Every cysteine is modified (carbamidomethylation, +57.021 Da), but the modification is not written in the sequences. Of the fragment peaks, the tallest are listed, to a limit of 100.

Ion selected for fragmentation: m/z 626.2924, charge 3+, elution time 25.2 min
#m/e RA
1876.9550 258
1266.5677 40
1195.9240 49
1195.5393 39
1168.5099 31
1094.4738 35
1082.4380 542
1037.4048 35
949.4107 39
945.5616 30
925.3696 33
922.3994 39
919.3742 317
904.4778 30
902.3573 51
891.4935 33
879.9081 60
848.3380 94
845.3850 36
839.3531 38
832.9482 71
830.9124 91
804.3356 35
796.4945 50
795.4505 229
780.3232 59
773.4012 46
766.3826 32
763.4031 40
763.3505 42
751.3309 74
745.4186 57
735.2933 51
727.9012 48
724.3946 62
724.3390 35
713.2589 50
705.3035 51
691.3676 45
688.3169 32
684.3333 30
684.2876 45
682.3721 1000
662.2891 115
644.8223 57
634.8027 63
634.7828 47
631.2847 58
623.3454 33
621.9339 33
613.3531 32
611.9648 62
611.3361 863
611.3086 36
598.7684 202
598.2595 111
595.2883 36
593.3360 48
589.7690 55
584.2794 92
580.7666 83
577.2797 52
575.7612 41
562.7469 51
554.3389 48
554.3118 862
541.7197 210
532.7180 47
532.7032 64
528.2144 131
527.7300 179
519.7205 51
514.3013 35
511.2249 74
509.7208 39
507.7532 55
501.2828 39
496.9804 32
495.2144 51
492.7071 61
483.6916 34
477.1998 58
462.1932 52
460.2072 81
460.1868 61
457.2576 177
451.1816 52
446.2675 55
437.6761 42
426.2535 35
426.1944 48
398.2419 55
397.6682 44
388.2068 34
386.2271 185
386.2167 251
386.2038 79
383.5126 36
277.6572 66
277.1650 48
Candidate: DTDERACAYIAGPAPNR
Confidence: 0.99
Theoretical neutral mass: 1875.8534 Da; Mass error: +1.1 ppm; Explained intensity: 55%; Bonds covered: 11 of 16; Observed mass: 1875.855 Da; Order taken from the database: D1-T2, E4-A6, P15-R17
Explained peaks:
y3 386.2167
y4 457.2576
y5 554.3118
y5 2+ 277.6572
y6 611.3361
y7 682.3721
y8 795.4505
y11 2+ 595.2883
y14 2+ 773.4012
y15 2+ 830.9124
b7 848.3380
b8 919.3742
b8 2+ 460.1868
b9 1082.4380
b9 2+ 541.7197
b10 1195.5393
b10 2+ 598.2595
b11 1266.5677
b12 2+ 662.2891
b8-NH3 902.3573
b8-H2O 2+ 451.1816
b9-H2O 2+ 532.7032

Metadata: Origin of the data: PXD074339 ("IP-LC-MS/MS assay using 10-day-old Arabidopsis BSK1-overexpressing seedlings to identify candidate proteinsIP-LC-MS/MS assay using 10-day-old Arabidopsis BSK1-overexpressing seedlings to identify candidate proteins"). Organism of origin: Arabidopsis thaliana. Sample conditions: material: seedlings; time: 10 days; extract: anti-GFP immunoprecipitation. Protease for the digest: trypsin. How were the spectra acquired? On timsTOF Pro, using CID.